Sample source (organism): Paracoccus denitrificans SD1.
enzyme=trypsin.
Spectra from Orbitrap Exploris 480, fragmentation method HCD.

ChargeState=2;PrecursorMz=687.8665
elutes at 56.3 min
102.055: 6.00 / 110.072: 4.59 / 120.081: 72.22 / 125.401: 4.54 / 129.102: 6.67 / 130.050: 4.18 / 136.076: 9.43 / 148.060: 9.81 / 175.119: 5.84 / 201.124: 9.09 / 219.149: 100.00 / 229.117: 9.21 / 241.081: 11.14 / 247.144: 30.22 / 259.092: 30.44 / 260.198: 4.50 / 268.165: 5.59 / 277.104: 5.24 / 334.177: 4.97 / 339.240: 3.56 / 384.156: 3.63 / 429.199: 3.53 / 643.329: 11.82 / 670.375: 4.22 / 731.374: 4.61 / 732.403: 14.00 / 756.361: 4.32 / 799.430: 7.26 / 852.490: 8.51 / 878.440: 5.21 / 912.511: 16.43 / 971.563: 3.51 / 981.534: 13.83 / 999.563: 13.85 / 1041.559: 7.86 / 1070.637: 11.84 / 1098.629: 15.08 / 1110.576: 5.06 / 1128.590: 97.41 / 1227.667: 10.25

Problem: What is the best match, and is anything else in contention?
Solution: FVSELRPGLVEE
Match confidence: 0.99

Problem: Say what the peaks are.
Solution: a_2 219.149 | y_10 1128.590 | immonium F 120.081 | y_2-H2O 259.092 | b_2 247.144 | y_8 912.511 | b_10 1098.629 | b_6 732.403 | b_9 999.563 | a_10 1070.637 | y_6 643.329 | b_11 1227.667 | y_1 148.060 | VE internal 229.117 | VE-CO internal 201.124 | y_9 1041.559 | y_7 799.430 | immonium E 102.055 | PGL internal 268.165 | y_2 277.104 | y_10-H2O 1110.576 | b_3 334.177 | y_1-H2O 130.050 | a_9 971.563

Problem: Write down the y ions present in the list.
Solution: y1, y2, y6, y7, y8, y9 and y10.

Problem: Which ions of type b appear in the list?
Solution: b2, b3, b6, b9, b10 and b11.

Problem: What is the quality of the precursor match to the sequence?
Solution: The error is -0.5 ppm, given a calculated m/z of 687.8668.